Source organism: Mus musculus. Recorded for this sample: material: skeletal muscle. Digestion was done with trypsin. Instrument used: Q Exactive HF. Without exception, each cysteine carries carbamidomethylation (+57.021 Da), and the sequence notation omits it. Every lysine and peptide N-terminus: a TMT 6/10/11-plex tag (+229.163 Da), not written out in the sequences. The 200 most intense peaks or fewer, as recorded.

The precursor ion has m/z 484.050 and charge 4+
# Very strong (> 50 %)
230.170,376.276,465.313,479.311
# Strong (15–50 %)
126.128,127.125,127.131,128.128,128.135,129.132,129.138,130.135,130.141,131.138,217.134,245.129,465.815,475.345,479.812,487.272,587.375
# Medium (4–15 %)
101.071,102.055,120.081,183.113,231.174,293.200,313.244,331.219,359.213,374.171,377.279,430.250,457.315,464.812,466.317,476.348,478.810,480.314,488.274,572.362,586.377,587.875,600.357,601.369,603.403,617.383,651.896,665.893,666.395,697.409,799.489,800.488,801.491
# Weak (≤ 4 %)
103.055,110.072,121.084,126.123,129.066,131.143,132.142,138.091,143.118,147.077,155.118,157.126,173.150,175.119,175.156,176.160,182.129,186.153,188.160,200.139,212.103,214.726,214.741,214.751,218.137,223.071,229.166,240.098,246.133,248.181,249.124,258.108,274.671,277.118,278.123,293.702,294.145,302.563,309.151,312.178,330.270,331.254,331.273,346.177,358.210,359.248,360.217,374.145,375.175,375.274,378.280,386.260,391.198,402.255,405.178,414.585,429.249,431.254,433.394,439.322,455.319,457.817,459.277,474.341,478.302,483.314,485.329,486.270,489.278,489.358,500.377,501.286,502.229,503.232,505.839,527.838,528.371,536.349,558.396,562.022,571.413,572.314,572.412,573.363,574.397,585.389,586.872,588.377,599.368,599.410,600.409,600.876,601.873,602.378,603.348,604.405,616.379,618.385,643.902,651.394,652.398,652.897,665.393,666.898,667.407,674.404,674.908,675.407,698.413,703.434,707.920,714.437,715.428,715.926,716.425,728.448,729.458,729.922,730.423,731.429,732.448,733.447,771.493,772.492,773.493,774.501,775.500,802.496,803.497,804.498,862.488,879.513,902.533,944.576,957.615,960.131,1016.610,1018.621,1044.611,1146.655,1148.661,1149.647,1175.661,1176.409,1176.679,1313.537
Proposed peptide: EAGLKPFEQVK [very strong]
Mods: only the fixed ones
Formula: C81[13C]12H152N17[15N]3O23
Backbone bonds with an ion: 10 of 10
Source protein: Long-chain-fatty-acid--CoA ligase 1 (Acsl1, P41216)
Species: Mus musculus
Measured neutral mass: 1932.171 Da
Fragment assignments: 479.311 (b5++); 230.170 (cleaved tag); 376.276 (y1); 479.812 (b5++ 13C); 129.138 (reporter); 475.345 (y2); 487.272 (b3); 130.135 (reporter); 217.134 (int. PF-CO); 131.138 (reporter); 127.131 (reporter); 127.125 (reporter); 128.135 (reporter); 129.132 (reporter); 130.141 (reporter); 128.128 (reporter); 126.128 (reporter); 245.129 (int. PF); 586.377 (y3-NH3); 600.357 (b4); 120.081 (imm. F); 359.213 (b1); 603.403 (y3); 601.369 (b7++); 480.314 (b5++ 13C2); 377.279 (y1 13C); 430.250 (b2); 665.893 (b8++); 572.362 (a4); 374.171 (int. PFE); 666.395 (b8++ 13C); 488.274 (b3 13C); 476.348 (y2 13C); 101.071 (imm. Q); 231.174 (cleaved tag 13C); 331.219 (a1); 102.055 (imm. E); 218.137 (int. PF-CO 13C); 277.118 (int. FE); 601.873 (b7++ 13C); 732.448 (y4); 714.437 (y4-H2O); 240.098 (int. EQ-H2O); 129.066 (int. AG); 246.133 (int. PF 13C); 359.248 (y1-NH3); 402.255 (a2); 604.405 (y3 13C); 733.447 (y4 13C); 528.371 (int. GLK); 862.488 (y5-NH3); 602.378 (b7++ 13C2); 573.363 (a4 13C); 431.254 (b2 13C); 249.124 (int. FE-CO); 459.277 (a3); 666.898 (b8++ 13C2); 258.108 (int. EQ); 879.513 (y5); 527.838 (b6++); 599.410 (int. AGLK); 375.175 (int. PFE 13C); 502.229 (int. PFEQ); 360.217 (b1 13C); 132.142 (reporter 13C); 405.178 (int. FEQ); 729.922 (b9++); 585.389 (y3-H2O); 489.278 (b3 13C2); 455.319 (int. KP); 121.084 (imm. F 13C); 730.423 (b9++ 13C); 731.429 (int. KPFE); 131.143 (reporter); 126.123 (reporter); 358.210 (y4-NH3++); 600.409 (int. AGLK 13C); 957.615 (b5); 503.232 (int. PFEQ 13C); 378.280 (y1 13C2); 278.123 (int. FE 13C)